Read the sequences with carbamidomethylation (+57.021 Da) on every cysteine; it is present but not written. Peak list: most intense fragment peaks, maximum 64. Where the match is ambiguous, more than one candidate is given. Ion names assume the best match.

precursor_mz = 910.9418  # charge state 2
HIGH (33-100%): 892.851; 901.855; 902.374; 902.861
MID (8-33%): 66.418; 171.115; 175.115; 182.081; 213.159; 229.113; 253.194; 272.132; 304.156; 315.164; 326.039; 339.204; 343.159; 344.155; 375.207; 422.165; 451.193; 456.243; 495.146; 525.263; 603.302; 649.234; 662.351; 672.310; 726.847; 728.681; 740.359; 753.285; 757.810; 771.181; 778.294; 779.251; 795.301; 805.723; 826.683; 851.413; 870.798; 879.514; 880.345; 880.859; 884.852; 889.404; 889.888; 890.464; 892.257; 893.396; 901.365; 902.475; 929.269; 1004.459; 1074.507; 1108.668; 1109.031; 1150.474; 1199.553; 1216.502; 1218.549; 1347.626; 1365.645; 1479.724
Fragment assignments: 175.115 = y1 +R; 1074.507 = y8; 1218.549 = y10 +SG; 1365.645 = y11 +F; 343.159 = b4; 456.243 = b5 +L; 603.302 = b6 +F; 1347.626 = y11-H2O; 1216.502 = b12-NH3; 315.164 = a4
Rank 1: GGEVLFSGNDAWYHLR 90%
Modified residues: none
Chemical formula: C83H117N23O24
Theoretical neutral mass: 1819.8642 Da
Explained intensity: 15%
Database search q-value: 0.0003
Protein match: dolichyl-phosphooligosaccharide-protein glycotransferase (stt3, I3R4Y8)
Observed mass: 1819.869 Da
Order not fixed by the main ion series: G1-V4, S7-G8, N9-L15

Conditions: The sample material stems from Haloferax mediterranei ATCC 33500. Conditions of this sample: strain: R-4 (ATCC 33500); material: membrane fraction (detergent micelles); genotype: wild type; treatment: anaerobic with 50 mM nitrate (denitrifying); time: 6 days anaerobic incubation; medium: 20% salt water with 0.5% yeast extract; extract: Triton X-100 solubilised membrane proteins; method: reversed-phase peptide LC, positive ESI QTOF, Auto MS/MS. The digesting enzyme was trypsin. Precursors were fragmented using CID.